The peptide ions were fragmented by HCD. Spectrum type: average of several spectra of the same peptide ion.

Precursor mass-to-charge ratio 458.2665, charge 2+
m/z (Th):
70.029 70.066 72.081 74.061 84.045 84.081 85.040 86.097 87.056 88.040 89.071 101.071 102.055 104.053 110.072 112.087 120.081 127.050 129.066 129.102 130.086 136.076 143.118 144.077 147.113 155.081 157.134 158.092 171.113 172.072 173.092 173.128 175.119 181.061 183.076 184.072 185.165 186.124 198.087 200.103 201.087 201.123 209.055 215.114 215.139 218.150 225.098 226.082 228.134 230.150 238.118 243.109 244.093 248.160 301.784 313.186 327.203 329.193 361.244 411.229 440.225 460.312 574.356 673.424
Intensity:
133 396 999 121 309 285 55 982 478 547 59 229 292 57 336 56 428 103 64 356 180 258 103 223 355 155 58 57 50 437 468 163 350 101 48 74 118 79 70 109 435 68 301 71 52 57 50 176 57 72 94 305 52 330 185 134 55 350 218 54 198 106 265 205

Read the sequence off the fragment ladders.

The precursor appears at m/z 458.2665 with charge 2+; its neutral mass is 914.518 Da.

y-ion ladder, read starting at the C-terminus, from H2O plus a proton (19.018):
y1 147.113: +128.095 = K
y2 248.160: +101.047 = T
y3 361.244: +113.084 = L/I
y4 460.312: +99.068 = V
y5 574.356: +114.044 = N
y6 673.424: +99.068 = V
What remains between the final y ion and the whole peptide (MH+)? 242.10 = a gap, perhaps N + Q

The b-ion series, read from the N-terminus, with a start of 1.007 (one proton):
b2 172.072: +171.065 = a gap, perhaps G + N
b3 243.109: +71.037 = A

These singly charged ions give only part of the sequence: <171.065>AVNVLTK. Read L as L or I.

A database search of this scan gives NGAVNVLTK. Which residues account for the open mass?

171.065: NG, 171.064 by calculation
Peptide mass: 914.519 Da (calculated).

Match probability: 99%
Explained peaks:
| m/z | ion |
|---|---|
| 72.081 | immonium V |
| 74.061 | immonium T |
| 84.081 | immonium K-NH3 |
| 86.097 | immonium L/I |
| 87.056 | a1 |
| 129.102 | y1-H2O |
| 130.086 | y1-NH3 |
| 144.077 | a2 |
| 147.113 | y1 |
| 172.072 | b2 |
| 215.114 | a3 |
| 225.098 | b3-H2O |
| 226.082 | b3-NH3 |
| 228.134 | GAV internal |
| 230.150 | y2-H2O |
| 243.109 | b3 |
| 248.160 | y2 |
| 313.186 | VNV internal |
| 327.203 | NVL internal |
| 361.244 | y3 |
| 460.312 | y4 |
| 574.356 | y5 |
| 673.424 | y6 |